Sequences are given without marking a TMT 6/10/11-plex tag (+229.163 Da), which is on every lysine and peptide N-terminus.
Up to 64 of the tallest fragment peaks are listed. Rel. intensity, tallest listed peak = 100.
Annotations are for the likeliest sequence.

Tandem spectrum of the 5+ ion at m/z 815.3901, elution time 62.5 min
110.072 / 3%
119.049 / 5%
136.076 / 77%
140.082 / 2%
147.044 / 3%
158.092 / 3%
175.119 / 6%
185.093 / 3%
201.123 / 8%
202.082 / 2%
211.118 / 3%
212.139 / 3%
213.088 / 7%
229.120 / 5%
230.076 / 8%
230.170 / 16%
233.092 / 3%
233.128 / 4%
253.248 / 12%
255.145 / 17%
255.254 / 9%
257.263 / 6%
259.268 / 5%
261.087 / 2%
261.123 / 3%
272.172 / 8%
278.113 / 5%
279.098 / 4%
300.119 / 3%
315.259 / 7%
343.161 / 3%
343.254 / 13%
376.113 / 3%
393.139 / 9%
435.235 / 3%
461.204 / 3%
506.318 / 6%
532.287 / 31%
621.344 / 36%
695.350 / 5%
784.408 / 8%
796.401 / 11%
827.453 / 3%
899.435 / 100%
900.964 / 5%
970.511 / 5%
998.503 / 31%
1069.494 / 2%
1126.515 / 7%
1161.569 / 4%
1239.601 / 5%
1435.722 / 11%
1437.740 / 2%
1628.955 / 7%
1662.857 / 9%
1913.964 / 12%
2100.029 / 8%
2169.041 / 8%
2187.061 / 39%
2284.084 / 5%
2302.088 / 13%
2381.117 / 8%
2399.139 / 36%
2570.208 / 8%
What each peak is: y1 +R (175.12), y2 +P (272.17), y3 +Y (435.24), y4 +P (532.29), y5 +Y (695.35), y6 +T (796.40), y9 +GSE (1069.49), y10 +G (1126.52), y11 +L (1239.60), y13 +PV (1435.72), y15 +AR (1662.86), y17 +NH (1913.96), y19 +GE (2100.03), y20 +S (2187.06), y21 +D (2302.09), y22 +P (2399.14), y24 +GN (2570.21), b1 +I (343.25), b2 +Y (506.32), b3 +D (621.34), b4 +Y (784.41), b5 +D (899.44), b6 +V (998.50), b7 +Y (1161.57), y1-NH3 (158.09), y2-NH3 (255.15), y20-H2O (2169.04), y21-H2O (2284.08), y22-H2O (2381.12), a1 (315.26), a6 (970.51), int(PD-CO) (185.09), int(DL-CO) (201.12), int(GGS) (202.08), int(PD) (213.09), int(DL) (229.12), int(ND) (230.08), int(YP-CO) (233.13), int(YP) (261.12), int(YN) (278.11), int(YD) (279.10), int(PDS) (300.12), int(NDL) (343.16), int(YND) (393.14), H immonium (110.07), Y immonium (136.08), cleaved tag (230.17)
Peptide call: IYDYDVYNDLGNPDSGENHARPVLGGSETYPYPR, secure, 99%
Mods: only the fixed ones
Formula: C178[13C]4H263N46[15N]O60
Precursor error: +1.6 ppm
Explained intensity: 89%
Backbone bonds with an ion: 24 of 33
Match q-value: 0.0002
Precursor neutral mass: 4071.914 Da

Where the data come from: The sample was taken from Lathyrus oleraceus subsp. oleraceus. Recorded for this sample: material: seed protein isolate. The proteins underwent trypsin digestion. The instrument used was Q Exactive.